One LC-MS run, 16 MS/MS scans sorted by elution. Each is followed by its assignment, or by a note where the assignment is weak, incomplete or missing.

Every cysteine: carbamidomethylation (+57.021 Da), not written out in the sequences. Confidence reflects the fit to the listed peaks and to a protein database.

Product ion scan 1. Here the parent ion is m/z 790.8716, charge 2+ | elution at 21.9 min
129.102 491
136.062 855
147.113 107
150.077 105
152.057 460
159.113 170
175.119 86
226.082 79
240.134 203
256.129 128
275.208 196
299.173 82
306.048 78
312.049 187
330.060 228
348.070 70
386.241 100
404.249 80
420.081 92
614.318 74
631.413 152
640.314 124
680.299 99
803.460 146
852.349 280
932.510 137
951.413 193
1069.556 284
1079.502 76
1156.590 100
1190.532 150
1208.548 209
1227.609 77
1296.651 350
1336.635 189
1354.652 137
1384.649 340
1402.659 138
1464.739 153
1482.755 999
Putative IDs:
1. S(ph)VSASHEGDVKEKK - 0.55
2. SVS(ph)ASHEGDVKEKK - 0.45
The peaks do not settle the modification site.
Organism: Mus musculus
Neutral mass: 1579.729 Da
Identified fragments, taking the likeliest candidate: 147.11 = y1; 275.21 = y2; 404.25 = y3; 631.41 = y5; 803.46 = y7; 932.51 = y8; 1069.56 = y9; 1156.59 = y10; 614.32 = y11^2; 129.10 = y1-H2O; 386.24 = y3-H2O; 1296.65 = y12-H2O; 256.13 = b3-H3PO4; 680.30 = b7-H3PO4; 852.35 = b9-H3PO4; 951.41 = b10-H3PO4; 1079.50 = b11-H3PO4; 1208.55 = b12-H3PO4; 1336.64 = b13-H3PO4

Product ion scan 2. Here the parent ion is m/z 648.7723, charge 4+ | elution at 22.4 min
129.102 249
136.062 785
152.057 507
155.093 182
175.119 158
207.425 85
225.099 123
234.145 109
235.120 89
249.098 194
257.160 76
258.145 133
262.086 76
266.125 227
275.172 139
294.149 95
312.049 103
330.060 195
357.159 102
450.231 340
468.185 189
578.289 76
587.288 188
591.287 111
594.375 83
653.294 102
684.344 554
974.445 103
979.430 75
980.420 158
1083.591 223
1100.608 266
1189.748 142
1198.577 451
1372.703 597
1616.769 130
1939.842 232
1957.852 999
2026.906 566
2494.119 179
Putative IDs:
1. HQSDPS(ph)EDEDERSTSKPHSTSR - 0.85
Error: +3.1 ppm
Organism: Mus musculus
Neutral mass: 2591.060 Da
Identified fragments: 175.12 = y1; 450.23 = y4; 587.29 = y5; 294.15 = y5^2; 684.34 = y6; 1372.70 = y12; 1616.77 = y14; 266.13 = b2; 468.19 = b4; 2026.91 = y18-H3PO4; 249.10 = b2-NH3

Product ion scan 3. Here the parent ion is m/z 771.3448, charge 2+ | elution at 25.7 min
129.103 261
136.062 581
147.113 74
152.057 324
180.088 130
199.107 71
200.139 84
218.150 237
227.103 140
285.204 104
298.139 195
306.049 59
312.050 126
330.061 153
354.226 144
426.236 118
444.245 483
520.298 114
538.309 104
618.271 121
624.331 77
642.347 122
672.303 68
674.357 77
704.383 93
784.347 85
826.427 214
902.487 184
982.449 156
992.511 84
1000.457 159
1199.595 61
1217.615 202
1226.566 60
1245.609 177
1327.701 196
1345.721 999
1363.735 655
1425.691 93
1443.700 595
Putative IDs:
1. KRS(ph)PS(ph)PSPTPEAK - 0.75
2. KRS(ph)PSPS(ph)PTPEAK - 0.20
The peaks do not settle the modification site.
Organism: Mus musculus
Neutral mass: 1540.675 Da
Identified fragments, taking the likeliest candidate: 147.11 = y1; 218.15 = y2; 444.25 = y4; 642.35 = y6; 826.43 = y8; 285.20 = b2; 129.10 = y1-H2O; 200.14 = y2-H2O; 426.24 = y4-H2O; 624.33 = y6-H2O; 992.51 = y10-H3PO4; 354.23 = b3-H3PO4; 618.27 = b5-H3PO4; 1000.46 = b9-H3PO4; 1226.57 = b11-H3PO4; 298.14 = internal-PEA

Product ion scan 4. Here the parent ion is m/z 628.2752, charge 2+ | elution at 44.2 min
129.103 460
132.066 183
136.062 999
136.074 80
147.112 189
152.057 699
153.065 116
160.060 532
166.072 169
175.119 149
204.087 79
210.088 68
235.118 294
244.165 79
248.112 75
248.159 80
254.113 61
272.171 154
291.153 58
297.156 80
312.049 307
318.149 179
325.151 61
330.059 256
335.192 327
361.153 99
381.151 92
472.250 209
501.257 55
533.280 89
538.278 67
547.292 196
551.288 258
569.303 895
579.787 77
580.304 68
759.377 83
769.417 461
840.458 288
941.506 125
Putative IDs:
1. S(ph)M(ox)TASLPHSTK - 0.99
Error: +3.4 ppm
Organism: Mus musculus
Neutral mass: 1254.536 Da
Identified fragments: 147.11 = y1; 248.16 = y2; 335.19 = y3; 472.25 = y4; 569.30 = y5; 769.42 = y7; 840.46 = y8; 941.51 = y9; 129.10 = y1-H2O; 551.29 = y5-H2O

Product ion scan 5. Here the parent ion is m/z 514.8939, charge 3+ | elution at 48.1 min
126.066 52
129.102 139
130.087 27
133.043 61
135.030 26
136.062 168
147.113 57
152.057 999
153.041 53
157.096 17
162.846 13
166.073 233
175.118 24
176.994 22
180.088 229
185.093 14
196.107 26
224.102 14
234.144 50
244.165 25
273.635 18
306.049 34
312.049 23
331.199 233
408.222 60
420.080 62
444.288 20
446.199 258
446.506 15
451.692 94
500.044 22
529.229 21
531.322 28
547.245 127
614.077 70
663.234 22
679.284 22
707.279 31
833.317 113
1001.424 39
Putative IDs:
1. RSSDTCGS(ph)PALPSK - 0.99
Error: +3.5 ppm
Organism: Mus musculus
Neutral mass: 1541.660 Da
Identified fragments: 147.11 = y1; 234.14 = y2; 331.20 = y3; 444.29 = y4; 446.20 = b4; 547.25 = b5; 707.28 = b6; 129.10 = y1-H2O; 130.09 = y1-NH3; 157.10 = y3-H2O^2; 529.23 = b5-H2O; 833.32 = b8-H3PO4; 1001.42 = b10-H3PO4; 679.28 = a6; 133.04 = C(cam) immonium

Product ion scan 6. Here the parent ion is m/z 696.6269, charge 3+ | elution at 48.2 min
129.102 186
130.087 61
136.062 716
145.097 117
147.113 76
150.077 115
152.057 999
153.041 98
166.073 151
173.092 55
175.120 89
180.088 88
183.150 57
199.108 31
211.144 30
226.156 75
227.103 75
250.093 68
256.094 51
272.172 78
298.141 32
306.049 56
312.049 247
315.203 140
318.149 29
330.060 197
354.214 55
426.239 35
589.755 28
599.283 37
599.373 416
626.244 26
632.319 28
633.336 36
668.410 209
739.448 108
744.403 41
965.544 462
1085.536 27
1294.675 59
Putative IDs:
1. TAS(ph)EGSEAET(ph)PEAPKQPAK - 0.50
2. TASEGS(ph)EAET(ph)PEAPKQPAK - 0.20
3. TAS(ph)EGS(ph)EAETPEAPKQPAK - 0.15
The peaks do not settle the modification site.
Organism: Mus musculus
Neutral mass: 2086.859 Da
Identified fragments, taking the likeliest candidate: 147.11 = y1; 315.20 = y3; 668.41 = y6; 739.45 = y7; 965.54 = y9; 173.09 = b2; 129.10 = y1-H2O; 130.09 = y1-NH3; 426.24 = y4-NH3; 145.10 = a2; 298.14 = internal-PEA; 354.21 = internal-PKQ

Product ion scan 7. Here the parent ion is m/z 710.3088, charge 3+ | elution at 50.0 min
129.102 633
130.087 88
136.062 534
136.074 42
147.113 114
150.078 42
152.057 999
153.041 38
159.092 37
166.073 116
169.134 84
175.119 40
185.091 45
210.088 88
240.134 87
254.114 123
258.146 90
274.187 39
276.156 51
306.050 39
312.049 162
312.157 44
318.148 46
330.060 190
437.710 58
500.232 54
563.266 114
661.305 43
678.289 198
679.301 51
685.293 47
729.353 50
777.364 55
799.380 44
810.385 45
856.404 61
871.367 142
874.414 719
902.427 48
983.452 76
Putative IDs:
1. ASS(ph)PSGKMDGEKPVDASEEK - 0.70
2. AS(ph)SPSGKMDGEKPVDASEEK - 0.20
The peaks do not settle the modification site.
Organism: Mus musculus
Neutral mass: 2127.905 Da
Identified fragments, taking the likeliest candidate: 147.11 = y1; 276.16 = y2; 563.27 = y5; 678.29 = y6; 777.36 = y7; 874.41 = y8; 437.71 = y8^2; 810.39 = y15^2; 902.43 = y17^2; 129.10 = y1-H2O; 130.09 = y1-NH3; 258.15 = y2-H2O; 856.40 = y8-H2O; 312.16 = internal-PVD

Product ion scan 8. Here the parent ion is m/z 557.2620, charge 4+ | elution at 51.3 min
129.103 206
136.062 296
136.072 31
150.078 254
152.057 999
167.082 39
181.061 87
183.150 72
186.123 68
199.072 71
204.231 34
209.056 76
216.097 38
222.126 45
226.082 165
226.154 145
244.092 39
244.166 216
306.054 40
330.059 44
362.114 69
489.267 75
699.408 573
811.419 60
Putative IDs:
1. ENPPS(ph)PHSNSSGKQPLSGTPK - 0.75
Neutral mass: 2225.019 Da
Identified fragments: 244.17 = y2; 489.27 = y5; 699.41 = y7; 811.42 = y16^2; 244.09 = b2; 129.10 = y1-H2O; 226.15 = y2-H2O; 226.08 = b2-H2O; 216.10 = a2; 362.11 = internal-PPS(ph)

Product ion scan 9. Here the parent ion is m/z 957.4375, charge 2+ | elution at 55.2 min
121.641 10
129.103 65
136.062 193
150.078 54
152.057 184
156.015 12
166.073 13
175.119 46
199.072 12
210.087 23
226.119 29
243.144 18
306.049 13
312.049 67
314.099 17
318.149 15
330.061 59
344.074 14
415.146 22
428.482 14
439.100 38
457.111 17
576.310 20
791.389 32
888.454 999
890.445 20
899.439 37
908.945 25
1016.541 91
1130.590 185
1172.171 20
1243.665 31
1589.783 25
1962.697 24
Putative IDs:
1. ASS(ph)EDTLNKPGSASSGVAR - 0.35
2. AS(ph)SEDTLNKPGSASSGVAR - 0.35
3. ASSEDT(ph)LNKPGSASSGVAR - 0.15
The peaks do not settle the modification site.
Organism: Mus musculus
Neutral mass: 1912.860 Da
Identified fragments, taking the likeliest candidate: 175.12 = y1; 576.31 = y6; 791.39 = y9; 888.45 = y10; 1016.54 = y11; 1130.59 = y12; 1243.67 = y13; 243.14 = internal-NK

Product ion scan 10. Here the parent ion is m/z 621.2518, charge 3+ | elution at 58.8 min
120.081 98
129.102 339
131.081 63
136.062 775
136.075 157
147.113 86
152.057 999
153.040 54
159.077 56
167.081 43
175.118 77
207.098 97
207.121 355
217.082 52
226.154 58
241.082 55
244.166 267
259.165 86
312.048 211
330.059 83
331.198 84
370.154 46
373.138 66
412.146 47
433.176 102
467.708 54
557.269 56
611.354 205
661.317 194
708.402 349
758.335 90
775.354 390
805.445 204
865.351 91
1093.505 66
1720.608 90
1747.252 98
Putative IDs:
1. SASS(ph)DTSEELNSQDSPK - 0.25
2. SAS(ph)SDTSEELNSQDSPK - 0.25
3. SASSDTS(ph)EELNSQDSPK - 0.20
4. SASSDT(ph)SEELNSQDSPK - 0.15
The peaks do not settle the modification site.
Organism: Mus musculus
Neutral mass: 1860.734 Da
Identified fragments, taking the likeliest candidate: 147.11 = y1; 244.17 = y2; 331.20 = y3; 661.32 = y6; 775.35 = y7; 159.08 = b2; 129.10 = y1-H2O; 226.15 = y2-H2O; 758.34 = y7-NH3; 131.08 = a2

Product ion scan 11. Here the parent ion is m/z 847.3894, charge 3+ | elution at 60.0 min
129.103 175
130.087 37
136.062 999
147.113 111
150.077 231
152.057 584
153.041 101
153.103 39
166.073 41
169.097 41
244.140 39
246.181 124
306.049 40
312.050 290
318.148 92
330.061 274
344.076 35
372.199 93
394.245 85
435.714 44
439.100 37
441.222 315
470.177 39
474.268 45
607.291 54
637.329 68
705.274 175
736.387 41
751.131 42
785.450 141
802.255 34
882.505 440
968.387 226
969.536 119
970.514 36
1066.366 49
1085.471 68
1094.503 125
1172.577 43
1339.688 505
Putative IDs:
1. RSS(ph)QPS(ph)PTTVPASDSPPAKQDVK - 0.70
2. RS(ph)SQPS(ph)PTTVPASDSPPAKQDVK - 0.10
3. RSS(ph)QPSPTT(ph)VPASDSPPAKQDVK - 0.05
The peaks do not settle the modification site.
Organism: Mus musculus
Neutral mass: 2539.146 Da
Identified fragments, taking the likeliest candidate: 147.11 = y1; 246.18 = y2; 785.45 = y7; 882.51 = y8; 969.54 = y9; 1339.69 = y13; 244.14 = b2; 129.10 = y1-H2O; 130.09 = y1-NH3; 441.22 = b4-H3PO4; 705.27 = b6-H3PO4; 394.25 = internal-PPAK; 637.33 = internal-PPAKQD

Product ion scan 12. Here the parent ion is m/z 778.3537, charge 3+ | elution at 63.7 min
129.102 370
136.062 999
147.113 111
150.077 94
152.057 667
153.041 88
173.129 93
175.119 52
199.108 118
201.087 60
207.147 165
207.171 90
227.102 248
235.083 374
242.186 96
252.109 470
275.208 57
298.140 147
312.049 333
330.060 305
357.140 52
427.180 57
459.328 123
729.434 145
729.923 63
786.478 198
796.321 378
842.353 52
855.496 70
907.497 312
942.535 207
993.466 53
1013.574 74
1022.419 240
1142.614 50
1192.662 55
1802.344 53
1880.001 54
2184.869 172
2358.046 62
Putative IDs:
1. NHPGSDTSPEAEASS(ph)GGGGVALKK - 0.75
2. NHPGSDTSPEAEAS(ph)SGGGGVALKK - 0.15
The peaks do not settle the modification site.
Organism: Mus musculus
Neutral mass: 2332.039 Da
Identified fragments, taking the likeliest candidate: 147.11 = y1; 275.21 = y2; 459.33 = y4; 786.48 = y9; 252.11 = b2; 796.32 = b8; 1022.42 = b10; 129.10 = y1-H2O; 942.54 = y11-H3PO4; 1013.57 = y12-H3PO4; 1142.61 = y13-H3PO4; 235.08 = b2-NH3; 298.14 = internal-PEA; 357.14 = internal-PGSD; 427.18 = internal-PEAE

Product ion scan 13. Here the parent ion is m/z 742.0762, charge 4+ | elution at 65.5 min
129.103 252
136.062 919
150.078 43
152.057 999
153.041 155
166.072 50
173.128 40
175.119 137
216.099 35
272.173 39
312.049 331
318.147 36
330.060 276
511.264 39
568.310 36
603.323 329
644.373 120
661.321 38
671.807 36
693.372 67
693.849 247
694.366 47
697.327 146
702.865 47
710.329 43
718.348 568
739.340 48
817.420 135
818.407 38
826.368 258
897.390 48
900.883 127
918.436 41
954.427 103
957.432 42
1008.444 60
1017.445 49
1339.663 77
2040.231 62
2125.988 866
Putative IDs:
1. RGPAEGEEAGPAERS(ph)PECSTVDGGSQVR - 0.85
Error: +3.0 ppm
Organism: Mus musculus
Neutral mass: 2964.276 Da
Identified fragments: 175.12 = y1; 603.32 = y6; 718.35 = y7; 817.42 = y8; 511.26 = b5; 697.33 = b7; 826.37 = b8; 954.43 = b10; 900.88 = b17^2; 957.43 = y18-H3PO4^2

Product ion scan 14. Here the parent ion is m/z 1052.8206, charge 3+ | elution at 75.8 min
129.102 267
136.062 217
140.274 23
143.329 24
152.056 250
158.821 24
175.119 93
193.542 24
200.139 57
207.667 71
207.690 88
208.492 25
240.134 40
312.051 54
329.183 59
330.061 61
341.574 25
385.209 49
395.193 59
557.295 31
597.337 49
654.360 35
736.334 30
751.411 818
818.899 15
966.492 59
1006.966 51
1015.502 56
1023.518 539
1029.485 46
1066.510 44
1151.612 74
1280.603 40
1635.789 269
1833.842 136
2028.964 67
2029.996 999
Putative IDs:
1. AKEVENEQTPVS(ph)EPEEEKGSQPGPPVER - 0.90
Error: +3.3 ppm
Organism: Mus musculus
Neutral mass: 3155.440 Da
Identified fragments: 175.12 = y1; 597.34 = y5; 654.36 = y6; 751.41 = y7; 966.49 = y9; 1023.52 = y10; 1151.61 = y11; 1635.79 = y15; 200.14 = b2; 329.18 = b3; 557.30 = b5; 1029.49 = b9; 1833.84 = y17-H3PO4; 1006.97 = y18-H2O^2; 2030.00 = y19-H3PO4; 1015.50 = y19-H3PO4^2

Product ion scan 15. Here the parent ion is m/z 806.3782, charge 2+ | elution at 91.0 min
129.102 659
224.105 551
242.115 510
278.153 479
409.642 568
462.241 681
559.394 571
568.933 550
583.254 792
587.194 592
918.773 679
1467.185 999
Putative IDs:
1. GPS(ph)LKGDLGASSPSMK - 0.35
2. GPSLKGDLGASS(ph)PSMK - 0.20
The peaks do not settle the modification site.
Neutral mass: 1610.742 Da
Identified fragments, taking the likeliest candidate: 278.15 = y2; 462.24 = y4; 129.10 = y1-H2O; 224.11 = b3-H3PO4

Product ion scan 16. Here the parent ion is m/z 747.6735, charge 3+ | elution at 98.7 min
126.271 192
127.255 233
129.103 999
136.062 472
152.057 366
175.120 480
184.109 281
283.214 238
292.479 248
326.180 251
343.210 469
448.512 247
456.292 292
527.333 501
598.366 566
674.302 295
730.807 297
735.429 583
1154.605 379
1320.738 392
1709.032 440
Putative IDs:
1. KQEFM(ox)SDTNLS(ph)EHAAIPAR - 0.60
2. KQEFM(ox)S(ph)DTNLSEHAAIPAR - 0.20
3. KQEFM(ox)SDT(ph)NLSEHAAIPAR - 0.10
The peaks do not settle the modification site.
Organism: Mus musculus
Neutral mass: 2239.999 Da
Identified fragments, taking the likeliest candidate: 175.12 = y1; 343.21 = y3; 456.29 = y4; 527.33 = y5; 598.37 = y6; 735.43 = y7; 326.18 = y3-NH3

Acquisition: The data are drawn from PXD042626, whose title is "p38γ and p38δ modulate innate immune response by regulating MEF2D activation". In terms of species, the sample is from Mus musculus. Peritoneal macrophage lysate (0.5 mg) reduced with TCEP, alkylated with chloroacetamide, trypsin digested; TiO2 phosphopeptide enrichment, HLB desalting; nano reversed-phase LC 240-min gradient, Q Exactive, top-12 data-dependent HCD; PEAKS search. Proteolysis was carried out with trypsin. Which instrument? Q Exactive HF.